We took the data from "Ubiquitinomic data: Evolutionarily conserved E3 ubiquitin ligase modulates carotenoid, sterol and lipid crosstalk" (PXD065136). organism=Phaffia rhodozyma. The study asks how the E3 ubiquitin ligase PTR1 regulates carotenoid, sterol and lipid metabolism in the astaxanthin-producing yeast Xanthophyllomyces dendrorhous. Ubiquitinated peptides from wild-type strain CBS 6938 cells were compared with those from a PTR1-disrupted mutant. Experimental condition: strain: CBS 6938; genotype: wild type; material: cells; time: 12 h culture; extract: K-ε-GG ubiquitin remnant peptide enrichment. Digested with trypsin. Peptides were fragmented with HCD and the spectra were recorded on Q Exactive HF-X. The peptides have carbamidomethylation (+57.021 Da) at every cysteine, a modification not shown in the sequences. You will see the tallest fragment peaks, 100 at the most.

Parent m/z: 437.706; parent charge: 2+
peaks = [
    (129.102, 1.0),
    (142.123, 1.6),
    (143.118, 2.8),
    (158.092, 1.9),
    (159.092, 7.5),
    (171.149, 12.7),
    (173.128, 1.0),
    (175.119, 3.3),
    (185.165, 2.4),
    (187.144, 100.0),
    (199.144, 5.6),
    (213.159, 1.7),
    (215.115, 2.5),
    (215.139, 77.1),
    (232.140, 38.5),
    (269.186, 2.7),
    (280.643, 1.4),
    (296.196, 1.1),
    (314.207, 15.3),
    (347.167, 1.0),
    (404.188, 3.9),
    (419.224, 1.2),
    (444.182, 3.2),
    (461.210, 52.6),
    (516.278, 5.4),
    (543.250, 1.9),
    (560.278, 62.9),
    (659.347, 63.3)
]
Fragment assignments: 419.224 y4, 516.278 y5 +P, 129.102 y1-H2O, 159.092 imm. W
Match: GDWPSANK (highly likely)
Share of listed intensity explained: 3% | Bonds covered: 2 of 7 | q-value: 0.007 | Order taken from the database: G1-W3, S5-K8